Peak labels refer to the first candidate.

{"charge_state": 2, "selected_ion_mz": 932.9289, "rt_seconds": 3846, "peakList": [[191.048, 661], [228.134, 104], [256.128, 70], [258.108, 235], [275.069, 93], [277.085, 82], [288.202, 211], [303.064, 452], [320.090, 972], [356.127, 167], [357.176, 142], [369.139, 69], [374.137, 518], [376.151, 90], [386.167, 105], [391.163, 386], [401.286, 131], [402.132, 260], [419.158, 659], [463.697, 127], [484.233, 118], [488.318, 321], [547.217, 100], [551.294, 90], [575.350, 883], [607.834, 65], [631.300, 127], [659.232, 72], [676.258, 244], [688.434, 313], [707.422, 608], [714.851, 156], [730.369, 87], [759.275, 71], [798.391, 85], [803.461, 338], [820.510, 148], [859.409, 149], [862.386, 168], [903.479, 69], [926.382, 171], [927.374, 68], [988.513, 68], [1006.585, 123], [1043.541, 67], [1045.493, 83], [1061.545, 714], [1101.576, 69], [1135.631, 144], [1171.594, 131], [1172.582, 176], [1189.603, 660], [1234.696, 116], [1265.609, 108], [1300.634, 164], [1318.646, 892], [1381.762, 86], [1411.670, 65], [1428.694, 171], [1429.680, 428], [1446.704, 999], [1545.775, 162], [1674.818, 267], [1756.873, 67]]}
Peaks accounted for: 288.202 [y2], 401.286 [y3], 488.318 [y4], 575.350 [y5], 688.434 [y6], 803.461 [y7], 1061.545 [y9], 1189.603 [y10], 1318.646 [y11], 1446.704 [y12], 1545.775 [y13], 1674.818 [y14], 191.048 [b1], 320.090 [b2], 419.158 [b3], 547.217 [b4], 676.258 [b5], 1043.541 [y9-H2O], 1171.594 [y10-H2O], 1172.582 [y10-NH3], 1300.634 [y11-H2O], 1428.694 [y12-H2O], 1429.680 [y12-NH3], 714.851 [y12-H2O++], 659.232 [b5-NH3], 391.163 [a3], 228.134 [int. VQ], 258.108 [int. QE], 357.176 [int. EVQ], 386.167 [int. QEQ]
Putative IDs: {"(+43.01)-M(+15.99)EVQEQEEDISSLIR": 0.99}
Modifications: carbamylation on the N-terminus and oxidation on M1
Calculated monoisotopic mass: 1863.8520 Da
Bonds covered: 12 of 14

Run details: This one is from Homo sapiens. The peptides come from proteins digested with trypsin. How were the ions fragmented? By HCD.